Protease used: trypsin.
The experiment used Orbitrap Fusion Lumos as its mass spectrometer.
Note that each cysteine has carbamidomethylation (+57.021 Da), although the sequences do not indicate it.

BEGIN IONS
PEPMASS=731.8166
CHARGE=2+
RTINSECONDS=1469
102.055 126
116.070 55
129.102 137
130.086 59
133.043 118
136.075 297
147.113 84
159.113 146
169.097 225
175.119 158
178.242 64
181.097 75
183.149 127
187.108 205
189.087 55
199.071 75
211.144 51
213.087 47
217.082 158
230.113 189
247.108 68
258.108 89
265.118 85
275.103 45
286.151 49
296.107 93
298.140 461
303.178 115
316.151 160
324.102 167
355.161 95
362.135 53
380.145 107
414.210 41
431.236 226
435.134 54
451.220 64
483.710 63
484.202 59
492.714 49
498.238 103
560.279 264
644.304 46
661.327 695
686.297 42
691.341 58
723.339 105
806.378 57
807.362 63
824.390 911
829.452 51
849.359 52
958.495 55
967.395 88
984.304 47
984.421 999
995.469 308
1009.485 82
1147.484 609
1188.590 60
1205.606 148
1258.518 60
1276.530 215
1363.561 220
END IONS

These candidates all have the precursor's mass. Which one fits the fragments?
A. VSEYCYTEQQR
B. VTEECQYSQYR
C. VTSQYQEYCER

The answer is A.

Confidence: near certain
Fragment annotation: 984.421 [y7], 824.390 [y6], 661.327 [y5], 1147.484 [y8], 298.140 [b3-H2O], 136.075 [imm. Y], 560.279 [y4], 431.236 [y3], 169.097 [b2-H2O], 1363.561 [y10], 1276.530 [y9], 187.108 [b2], 230.113 [int EQ-CO], 324.102 [int YC], 316.151 [b3], 175.119 [y1], 217.082 [int SE], 159.113 [a2], 102.055 [imm. E], 133.043 [imm. C(cam)], 303.178 [y2], 380.145 [int SEY], 296.107 [int YC-CO], 258.108 [int EQ], 967.395 [y7-NH3], 265.118 [int YT], 199.071 [int SE-H2O], 247.108 [int YT-H2O], 807.362 [y6-NH3], 483.710 [y7-H2O++], 1258.518 [y9-H2O], 484.202 [y7-NH3++], 806.378 [y6-H2O], 189.087 [int SE-CO], 362.135 [int SEY-H2O], 492.714 [y7++], 286.151 [y2-NH3], 644.304 [y5-NH3], 414.210 [y3-NH3]